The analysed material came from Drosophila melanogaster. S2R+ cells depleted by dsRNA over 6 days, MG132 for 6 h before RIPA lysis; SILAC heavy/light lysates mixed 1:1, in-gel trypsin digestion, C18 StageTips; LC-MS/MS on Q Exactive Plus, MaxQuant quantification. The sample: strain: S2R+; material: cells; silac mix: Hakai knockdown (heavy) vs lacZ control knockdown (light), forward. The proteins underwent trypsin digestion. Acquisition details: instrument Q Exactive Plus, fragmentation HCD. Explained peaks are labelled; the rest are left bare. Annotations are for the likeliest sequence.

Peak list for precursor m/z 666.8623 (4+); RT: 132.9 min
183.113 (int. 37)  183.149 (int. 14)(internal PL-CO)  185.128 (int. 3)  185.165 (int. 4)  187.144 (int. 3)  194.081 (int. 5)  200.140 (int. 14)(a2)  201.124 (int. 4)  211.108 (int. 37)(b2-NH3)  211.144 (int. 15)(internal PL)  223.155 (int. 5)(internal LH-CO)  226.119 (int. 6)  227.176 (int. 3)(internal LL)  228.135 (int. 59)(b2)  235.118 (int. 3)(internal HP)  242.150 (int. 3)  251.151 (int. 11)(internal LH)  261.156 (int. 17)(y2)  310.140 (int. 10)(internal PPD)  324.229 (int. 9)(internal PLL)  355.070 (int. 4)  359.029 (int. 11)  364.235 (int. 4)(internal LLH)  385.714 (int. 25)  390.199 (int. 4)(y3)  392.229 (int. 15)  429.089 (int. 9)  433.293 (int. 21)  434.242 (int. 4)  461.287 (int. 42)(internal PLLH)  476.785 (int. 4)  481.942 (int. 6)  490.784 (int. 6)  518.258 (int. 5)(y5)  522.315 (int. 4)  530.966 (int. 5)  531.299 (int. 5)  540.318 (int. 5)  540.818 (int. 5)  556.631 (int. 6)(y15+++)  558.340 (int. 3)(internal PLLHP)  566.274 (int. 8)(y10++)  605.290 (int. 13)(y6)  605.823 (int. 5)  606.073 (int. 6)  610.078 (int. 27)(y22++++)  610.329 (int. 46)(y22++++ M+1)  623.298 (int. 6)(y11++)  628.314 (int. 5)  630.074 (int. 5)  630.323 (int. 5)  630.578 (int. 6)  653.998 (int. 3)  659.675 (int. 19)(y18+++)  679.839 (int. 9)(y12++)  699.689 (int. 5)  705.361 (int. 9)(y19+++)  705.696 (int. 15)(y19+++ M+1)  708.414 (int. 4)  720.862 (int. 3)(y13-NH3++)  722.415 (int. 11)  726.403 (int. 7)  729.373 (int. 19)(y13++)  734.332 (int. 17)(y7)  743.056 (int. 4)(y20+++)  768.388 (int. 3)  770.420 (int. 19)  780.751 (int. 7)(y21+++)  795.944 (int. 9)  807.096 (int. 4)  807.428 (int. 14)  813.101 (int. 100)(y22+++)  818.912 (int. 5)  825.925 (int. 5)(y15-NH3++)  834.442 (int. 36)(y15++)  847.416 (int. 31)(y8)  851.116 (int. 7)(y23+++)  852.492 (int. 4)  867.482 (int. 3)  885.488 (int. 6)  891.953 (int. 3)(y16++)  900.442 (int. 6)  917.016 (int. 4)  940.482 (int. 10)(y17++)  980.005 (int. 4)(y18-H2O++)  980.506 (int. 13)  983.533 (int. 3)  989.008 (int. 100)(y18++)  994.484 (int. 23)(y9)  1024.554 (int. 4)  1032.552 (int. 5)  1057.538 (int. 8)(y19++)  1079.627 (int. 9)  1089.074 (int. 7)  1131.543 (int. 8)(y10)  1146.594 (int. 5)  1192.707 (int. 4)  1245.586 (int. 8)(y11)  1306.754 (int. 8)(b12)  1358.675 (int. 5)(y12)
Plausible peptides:
1) LNPLLHPPDPIVINHFIESGAENK (prob. 0.99)
PTMs: none | Calculated mass: 2663.4071 Da | Mass error: +4.9 ppm | Precursor neutral mass: 2663.420 Da | Order not fixed by the main ion series: P10-I11, G20-A21, N23-K24